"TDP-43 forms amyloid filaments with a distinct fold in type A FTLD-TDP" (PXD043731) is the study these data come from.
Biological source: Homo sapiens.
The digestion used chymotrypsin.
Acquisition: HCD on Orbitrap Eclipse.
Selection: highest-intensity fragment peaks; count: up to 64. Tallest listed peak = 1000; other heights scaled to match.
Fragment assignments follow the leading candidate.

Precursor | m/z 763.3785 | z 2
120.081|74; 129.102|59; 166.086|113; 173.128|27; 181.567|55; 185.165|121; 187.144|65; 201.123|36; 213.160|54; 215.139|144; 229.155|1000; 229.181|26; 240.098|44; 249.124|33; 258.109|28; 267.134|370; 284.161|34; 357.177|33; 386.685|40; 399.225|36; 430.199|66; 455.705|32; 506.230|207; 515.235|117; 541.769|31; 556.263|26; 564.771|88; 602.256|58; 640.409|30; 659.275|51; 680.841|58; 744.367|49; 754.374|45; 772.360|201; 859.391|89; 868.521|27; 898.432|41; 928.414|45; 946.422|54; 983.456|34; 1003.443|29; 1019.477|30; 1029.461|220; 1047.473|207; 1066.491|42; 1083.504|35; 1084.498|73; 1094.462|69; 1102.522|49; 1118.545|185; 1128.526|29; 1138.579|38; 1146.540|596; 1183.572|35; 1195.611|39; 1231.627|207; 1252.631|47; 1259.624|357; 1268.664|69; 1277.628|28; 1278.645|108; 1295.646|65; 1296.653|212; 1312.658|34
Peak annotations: b11 (1146.540), y2 (267.134), b12 (1259.624), b10-H2O (1029.461), a12 (1231.627), b10 (1047.473), b7 (772.360), a11 (1118.545), internal-IT (215.139), internal-VI-CO (185.165), b10-H2O 2+ (515.235), y1 (166.086), b8 (859.391), b11-H2O 2+ (564.771), Imm-F (120.081), b8 2+ (430.199), internal-IT-CO (187.144), b5 (602.256), b13 2+ (680.841), internal-VI (213.160), b9 (946.422), b6 (659.275), a7 (744.367), precursor-H2O 2+ (754.374), b9-H2O (928.414), b7 2+ (386.685), internal-IS (201.123), y2-H2O (249.124), a10 (1019.477), b11-H2O (1128.526), internal-IS-CO (173.128)
Putative peptide: SRDNEGISSTVITF (confident, 99%)
PTMs: none | Calculated mass: 1524.7420 Da | Precursor mass error: +0.3 ppm | Matched intensity: 59% | Source protein: Neurofascin (NFASC, O94856) | Taxon: Homo sapiens